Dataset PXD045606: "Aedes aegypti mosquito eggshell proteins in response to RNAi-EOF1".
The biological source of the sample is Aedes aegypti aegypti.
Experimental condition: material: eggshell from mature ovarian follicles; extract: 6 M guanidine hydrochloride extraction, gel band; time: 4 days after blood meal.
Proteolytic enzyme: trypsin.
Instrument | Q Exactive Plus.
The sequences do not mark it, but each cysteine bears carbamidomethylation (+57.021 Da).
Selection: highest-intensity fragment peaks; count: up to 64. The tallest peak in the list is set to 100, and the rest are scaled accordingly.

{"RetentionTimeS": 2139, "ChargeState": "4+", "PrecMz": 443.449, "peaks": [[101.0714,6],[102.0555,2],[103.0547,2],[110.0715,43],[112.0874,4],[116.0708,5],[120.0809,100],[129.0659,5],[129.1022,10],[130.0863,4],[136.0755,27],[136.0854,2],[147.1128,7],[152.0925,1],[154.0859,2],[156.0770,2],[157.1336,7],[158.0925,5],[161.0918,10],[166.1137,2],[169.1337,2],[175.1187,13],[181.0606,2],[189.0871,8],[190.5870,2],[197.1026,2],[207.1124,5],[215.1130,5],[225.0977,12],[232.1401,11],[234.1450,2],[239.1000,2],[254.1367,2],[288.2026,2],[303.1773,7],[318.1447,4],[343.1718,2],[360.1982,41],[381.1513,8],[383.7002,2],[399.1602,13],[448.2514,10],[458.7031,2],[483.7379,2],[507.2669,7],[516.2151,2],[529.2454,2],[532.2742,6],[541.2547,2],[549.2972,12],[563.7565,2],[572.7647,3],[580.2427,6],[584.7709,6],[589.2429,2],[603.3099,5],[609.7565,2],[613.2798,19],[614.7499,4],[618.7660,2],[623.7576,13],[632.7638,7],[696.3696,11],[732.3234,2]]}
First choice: HSSSFGSDRESSFGAGR (99%)
Mods: none
Theoretical neutral mass: 1769.7717 Da
Share of listed intensity explained: 66%
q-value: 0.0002
Precursor neutral mass: 1769.767 Da
Peak labels: y1 (175.12); y2 (232.14); y3 (303.18); y3^2 (152.09); y4 (360.20); y5 (507.27); y5^2 (254.14); y9^2 (483.74); y10^2 (541.25); y11^2 (584.77); y12^2 (613.28); b2 (225.10); b4 (399.16); b11^2 (589.24); b12^2 (632.76); y1-NH3 (158.09); y2-NH3 (215.11); y4-NH3 (343.17); b4-H2O (381.15); b11-H2O^2 (580.24); b12-H2O^2 (623.76); a2 (197.10); int(GA-CO) (101.07); int(GA) (129.07); immonium E (102.06); immonium H (110.07); immonium R-NH3 (112.09); immonium F (120.08)